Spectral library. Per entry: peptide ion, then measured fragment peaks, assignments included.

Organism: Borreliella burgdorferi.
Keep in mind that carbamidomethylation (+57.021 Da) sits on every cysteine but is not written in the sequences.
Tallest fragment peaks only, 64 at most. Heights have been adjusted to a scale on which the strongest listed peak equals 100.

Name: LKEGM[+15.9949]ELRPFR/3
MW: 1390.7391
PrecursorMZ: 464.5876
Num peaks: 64
102.06 2 immonium E
112.09 1 immonium R-17
129.10 65
130.09 2
136.08 2
141.07 3
147.11 2
159.08 1
175.12 7 y1
187.07 1
225.16 2 b2-17
234.15 2
240.13 2
242.19 3 b2
286.14 2
315.18 2
316.10 1
344.72 14 y5(2+)
348.19 2
367.16 1
371.23 2 b3
381.14 1
399.88 5
402.21 2 y3-17
405.56 5
409.24 1 y6(2+)
419.24 11 y3
421.22 6
426.89 7 y10(3+)
436.25 1
443.26 2 precursor-64(3+)
445.14 1
479.27 26 y8-64(2+)
500.77 8
511.27 12 y8(2+)
514.79 1
517.35 3
530.28 1
534.78 13
543.79 100 y9-64(2+)
548.78 1
550.25 3
557.30 1
558.32 5 y4-17
564.82 2
566.78 6 y9-18(2+)
568.28 2
575.79 43 y9(2+)
580.78 1
599.32 4
607.84 34 y10-64(2+)
631.32 2 y10-17(2+)
639.84 16 y10(2+)
668.34 2
671.40 4 y5-17
672.33 1
678.34 2
800.44 3 y6-17
878.44 2
884.47 1
912.46 2
930.47 1
940.50 2
993.46 1
Probability correct: 99%

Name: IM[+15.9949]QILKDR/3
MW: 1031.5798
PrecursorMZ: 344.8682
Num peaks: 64
84.04 4 immonium Q-17
84.08 16 immonium K-17
86.10 100 immonium L/I
87.06 3
88.04 2 immonium D
101.07 4 immonium Q
102.09 12
110.07 5
123.12 2
129.07 2
129.10 26
130.09 6
141.10 3
143.08 6
143.12 2
147.11 9
158.09 5 y1-17
165.07 4
171.08 6
175.12 20 y1
178.21 4
180.10 2
183.11 6
185.17 5
187.14 2
197.13 6 b2-64
198.09 3
201.12 42
212.10 4
214.16 3
226.12 4
229.12 9
229.13 2
232.11 5
234.15 3
238.16 2
244.13 5
246.16 4
251.15 2
276.10 3
290.15 5 y2
312.70 3
325.19 3 b3-64
331.16 3
348.19 9
358.17 3
359.24 11
378.23 2 y6-17(2+)
389.19 3 b3
418.24 9 y3
428.26 5 y7-64(2+)
446.27 2
457.24 3
460.26 3 y7(2+)
472.33 10
476.28 7
531.33 13 y4
573.30 3
574.29 2
591.31 15
644.41 11 y5
690.38 13
755.44 3 y6-17
782.45 2
Probability correct: 99%